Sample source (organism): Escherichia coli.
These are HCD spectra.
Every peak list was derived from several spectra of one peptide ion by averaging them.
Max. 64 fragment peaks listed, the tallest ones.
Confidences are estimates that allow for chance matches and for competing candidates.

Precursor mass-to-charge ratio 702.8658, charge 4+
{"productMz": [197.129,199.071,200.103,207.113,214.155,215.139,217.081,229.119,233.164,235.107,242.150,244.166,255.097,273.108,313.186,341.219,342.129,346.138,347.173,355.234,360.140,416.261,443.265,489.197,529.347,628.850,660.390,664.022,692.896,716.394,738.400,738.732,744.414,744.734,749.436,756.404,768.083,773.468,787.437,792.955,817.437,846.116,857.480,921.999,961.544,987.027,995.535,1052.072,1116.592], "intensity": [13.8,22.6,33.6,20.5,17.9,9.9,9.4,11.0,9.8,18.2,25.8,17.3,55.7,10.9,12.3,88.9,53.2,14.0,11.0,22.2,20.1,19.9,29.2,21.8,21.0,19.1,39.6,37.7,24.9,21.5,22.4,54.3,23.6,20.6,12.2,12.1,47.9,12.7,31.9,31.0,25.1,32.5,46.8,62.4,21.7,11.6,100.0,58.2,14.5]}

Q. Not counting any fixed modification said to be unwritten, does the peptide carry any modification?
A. Yes, it has acetylation on the N-terminus.

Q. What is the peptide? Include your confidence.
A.
  [+42.0106]-TESFAQLFEESLKEIETRPGSIVR (0.99)

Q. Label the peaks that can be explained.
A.
int(ES-H2O)	199.071
int(AQ)	200.103
int(SF-CO)	207.113
int(QL-CO)	214.155
int(ES)	217.081
int(SF)	235.107
int(QL)	242.150
b2-H2O+	255.097
b2+	273.108
int(AQL)	313.186
b3-H2O+	342.129
int(FAQ)	347.173
b3+	360.140
y8++	443.265
b4-H2O+	489.197
y11++	628.850
y17+++	664.022
y12++	692.896
y19+++	744.414
y13++	749.436
y20+++	768.083
y14++	792.955
y22+++	846.116
y15++	857.480
y16++	921.999
y17-NH3++	987.027
y17++	995.535
y18++	1052.072